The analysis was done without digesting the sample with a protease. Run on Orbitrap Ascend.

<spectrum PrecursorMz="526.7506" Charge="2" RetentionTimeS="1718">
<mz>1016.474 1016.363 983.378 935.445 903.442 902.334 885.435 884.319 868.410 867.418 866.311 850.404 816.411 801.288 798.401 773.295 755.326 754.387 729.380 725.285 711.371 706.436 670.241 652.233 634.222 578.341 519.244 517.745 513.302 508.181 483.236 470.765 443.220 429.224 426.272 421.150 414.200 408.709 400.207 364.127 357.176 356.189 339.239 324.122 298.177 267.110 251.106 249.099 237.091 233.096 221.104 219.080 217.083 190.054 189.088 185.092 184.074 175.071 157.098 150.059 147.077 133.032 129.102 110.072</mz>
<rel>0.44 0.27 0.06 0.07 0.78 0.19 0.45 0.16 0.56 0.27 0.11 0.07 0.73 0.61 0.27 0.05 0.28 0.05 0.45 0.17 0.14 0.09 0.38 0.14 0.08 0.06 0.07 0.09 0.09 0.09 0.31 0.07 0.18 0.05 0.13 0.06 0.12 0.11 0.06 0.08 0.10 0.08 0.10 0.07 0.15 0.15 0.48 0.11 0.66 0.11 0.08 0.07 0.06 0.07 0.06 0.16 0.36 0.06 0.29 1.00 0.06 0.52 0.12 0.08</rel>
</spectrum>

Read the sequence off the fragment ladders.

Precursor: m/z 526.7506; charge: 2+; neutral mass: 1051.487 Da.

The y series is read from the C-terminus and starts from water plus a proton (19.018):
y1 150.059: +131.041 = M
y2 237.091: +87.032 = S
y3 324.122: +87.031 = S
y ion 755.326: +431.204 = a gap, not read here
y ion 868.410: +113.084 = L/I
Intact peptide (MH+) less the final y ion: 184.08 = perhaps P + S (order unknown)

Stepping through the b ions from the N-terminus, beginning from a proton (1.007):
b2 185.092: +184.085 = perhaps P + S (order unknown)
b3 298.177: +113.085 = L/I
b4 426.272: +128.095 = K
b5 513.302: +87.030 = S
b7 729.380: +216.078 = perhaps C + L/I, or D + T, or E + S (order unknown)
b8 816.411: +87.031 = S
b9 903.442: +87.031 = S
From the final b ion to the full peptide (MH+, water subtracted): 131.04 = M

Reading, N- to C-terminus: [184.085 Da]LKS[216.078 Da]SSM (unresolved stretches are given as masses). Read L as L or I.

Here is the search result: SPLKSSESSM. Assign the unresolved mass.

- SP: calculated 184.085, observed 184.085
- SE: calculated 216.075, observed 216.078
Total: 1051.486 Da calculated, 1051.487 Da from the precursor.

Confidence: 0.99
Explained peaks:
m/z 150.059: y1 +M
m/z 237.091: y2 +S
m/z 324.122: y3 +S
m/z 755.326: y7
m/z 868.410: y8 +L
m/z 483.236: y9²⁺ +P
m/z 185.092: b2 +SP
m/z 298.177: b3 +L
m/z 426.272: b4 +K
m/z 513.302: b5 +S
m/z 729.380: b7 +SE
m/z 816.411: b8 +S
m/z 408.709: b8²⁺
m/z 903.442: b9 +S
m/z 219.080: y2-H2O
m/z 850.404: y8-H2O
m/z 711.371: b7-H2O
m/z 356.189: b7-H2O²⁺
m/z 798.401: b8-H2O
m/z 885.435: b9-H2O
m/z 443.220: b9-H2O²⁺
m/z 157.098: a2
m/z 517.745: precursor-H2O²⁺
m/z 147.077: int. SS-CO
m/z 175.071: int. SS
m/z 189.088: int. SE-CO
m/z 217.083: int. SE
m/z 339.239: int. PLK